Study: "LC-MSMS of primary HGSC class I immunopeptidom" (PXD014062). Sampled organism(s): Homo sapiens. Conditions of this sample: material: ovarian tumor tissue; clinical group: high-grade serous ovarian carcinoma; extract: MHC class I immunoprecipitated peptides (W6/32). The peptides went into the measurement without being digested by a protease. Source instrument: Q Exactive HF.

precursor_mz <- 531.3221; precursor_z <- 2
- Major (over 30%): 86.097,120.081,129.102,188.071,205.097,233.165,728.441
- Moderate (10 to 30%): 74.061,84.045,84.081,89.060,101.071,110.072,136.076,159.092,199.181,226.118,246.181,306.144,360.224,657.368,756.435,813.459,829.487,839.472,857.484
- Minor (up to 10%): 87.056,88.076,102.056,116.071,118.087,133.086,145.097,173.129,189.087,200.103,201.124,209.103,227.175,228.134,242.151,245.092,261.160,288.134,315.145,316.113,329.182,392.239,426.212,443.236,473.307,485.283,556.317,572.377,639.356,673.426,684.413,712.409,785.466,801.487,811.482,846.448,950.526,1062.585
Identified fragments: 86.097 (Imm-L/I), 120.081 (Imm-F), 233.165 (a2+), 101.071 (Imm-Q), 74.061 (Imm-T), 84.081 (Imm-K-NH3), 360.224 (y3+), 246.181 (y2+), 84.045 (Imm-Q-NH3), 261.160 (b2+), 87.056 (Imm-N), 684.413 (b6-H2O+), 801.487 (y7+), 392.239 (y7-H2O++), 673.426 (y6+), 473.307 (y4+), 572.377 (y5+), 329.182 (int(QTV)), 118.087 (y1+)
Sequence: FLQTVINKV - confident
Explained intensity: 37% | Cleavages seen: 7 of 8 | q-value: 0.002 | Source protein: Dedicator of cytokinesis protein 1 (DOCK1, Q14185) | Location: 360-368 | Protein's organism: Homo sapiens